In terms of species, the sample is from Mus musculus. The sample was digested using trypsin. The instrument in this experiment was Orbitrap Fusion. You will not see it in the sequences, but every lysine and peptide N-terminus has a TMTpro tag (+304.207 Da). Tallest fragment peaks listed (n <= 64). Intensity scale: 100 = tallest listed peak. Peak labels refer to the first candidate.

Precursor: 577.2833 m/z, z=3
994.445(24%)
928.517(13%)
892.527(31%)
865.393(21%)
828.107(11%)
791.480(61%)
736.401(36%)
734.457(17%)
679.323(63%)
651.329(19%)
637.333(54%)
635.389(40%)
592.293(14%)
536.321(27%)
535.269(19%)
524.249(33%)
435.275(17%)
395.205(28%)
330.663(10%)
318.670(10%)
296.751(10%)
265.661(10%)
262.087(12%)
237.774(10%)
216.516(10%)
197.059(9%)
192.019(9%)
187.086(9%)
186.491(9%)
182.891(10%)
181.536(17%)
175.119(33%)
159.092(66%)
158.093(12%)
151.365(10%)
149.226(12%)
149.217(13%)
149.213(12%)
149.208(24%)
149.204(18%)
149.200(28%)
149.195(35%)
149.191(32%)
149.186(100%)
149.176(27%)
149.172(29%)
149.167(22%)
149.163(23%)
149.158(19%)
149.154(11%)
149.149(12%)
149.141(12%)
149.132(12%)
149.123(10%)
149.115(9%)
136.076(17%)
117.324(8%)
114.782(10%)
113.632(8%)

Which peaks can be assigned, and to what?
175.119 (y1 +R) | 395.205 (y3 +GY) | 524.249 (y4 +E) | 637.333 (y5 +I) | 736.401 (y6 +V) | 535.269 (b2 +DD) | 592.293 (b3 +G) | 679.323 (b4 +S) | 994.445 (b6 +WE) | 158.093 (y1-NH3) | 651.329 (a4) | 136.076 (Imm-Y) | 159.092 (Imm-W)

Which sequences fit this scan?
{"DDGSWEVIEGYR": 0.99}

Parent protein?
Glutamate dehydrogenase 1, mitochondrial (Glud1, P26443), residues 125 to 136.

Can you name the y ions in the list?
y1, y3, y4, y5 and y6.

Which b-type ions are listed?
b2, b3, b4 and b6.

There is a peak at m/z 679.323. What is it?
m/z 679.323, ion b4, the first 4 residues (DDGS), charge 1+.